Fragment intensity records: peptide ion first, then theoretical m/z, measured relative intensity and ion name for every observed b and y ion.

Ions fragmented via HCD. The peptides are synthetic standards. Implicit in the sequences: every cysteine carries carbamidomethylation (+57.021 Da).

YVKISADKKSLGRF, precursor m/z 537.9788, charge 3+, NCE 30
166.09 : 3% = y(1)
263.14 : 12% = b(2)
354.21 : 10% = y(6)^2
379.21 : 3% = y(3)
391.23 : 3% = b(3)
418.26 : 50% = y(7)^2
492.29 : 4% = y(4)
504.32 : 8% = b(4)
517.31 : 7% = b(9)^2
554.81 : 30% = y(10)^2
579.32 : 34% = y(5)
611.35 : 44% = y(11)^2
675.40 : 100% = y(12)^2
707.42 : 13% = y(6)
724.93 : 9% = y(13)^2
777.41 : 14% = b(7)
835.51 : 2% = y(7)
905.51 : 3% = b(8)
1108.61 : 2% = y(10)

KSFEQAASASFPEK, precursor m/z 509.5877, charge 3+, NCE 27
147.11 : 7% = y(1)
260.64 : 2% = y(4)^2
304.16 : 1% = y(5)^2
310.66 : 24% = b(5)^2
346.17 : 18% = b(6)^2
363.20 : 3% = b(3)
373.21 : 57% = y(3)
381.69 : 4% = b(7)^2
383.19 : 5% = y(7)^2
425.21 : 5% = b(8)^2
492.25 : 16% = b(4)
520.28 : 17% = y(4)
607.31 : 52% = y(5)
620.30 : 38% = b(5)
678.35 : 37% = y(6)
690.83 : 2% = b(13)^2
691.34 : 71% = b(6)
762.38 : 21% = b(7)
765.38 : 100% = y(7)
836.41 : 24% = y(8)
849.41 : 9% = b(8)
907.45 : 8% = y(9)
920.45 : 4% = b(9)

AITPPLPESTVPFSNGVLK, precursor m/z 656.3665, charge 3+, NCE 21
147.11 : 1% = y(1)
185.13 : 16% = b(2)
286.18 : 19% = b(3)
431.25 : 99% = y(8)^2
480.78 : 5% = y(9)^2
531.30 : 2% = y(10)^2
593.37 : 3% = b(6)
617.36 : 3% = y(6)
687.87 : 3% = y(13)^2
764.43 : 4% = y(7)
792.94 : 1% = y(15)^2
819.46 : 1% = b(8)
841.46 : 38% = y(16)^2
861.48 : 100% = y(8)
891.99 : 19% = y(17)^2
960.55 : 2% = y(9)
1007.54 : 7% = b(10)
1106.61 : 13% = b(11)

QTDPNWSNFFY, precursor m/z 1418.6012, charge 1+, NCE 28
556.24 : 13% = b(5)
742.32 : 46% = b(6)
829.35 : 26% = b(7)
943.39 : 38% = b(8)
1074.47 : 100% = y(8)
1090.46 : 45% = b(9)
1237.53 : 23% = b(10)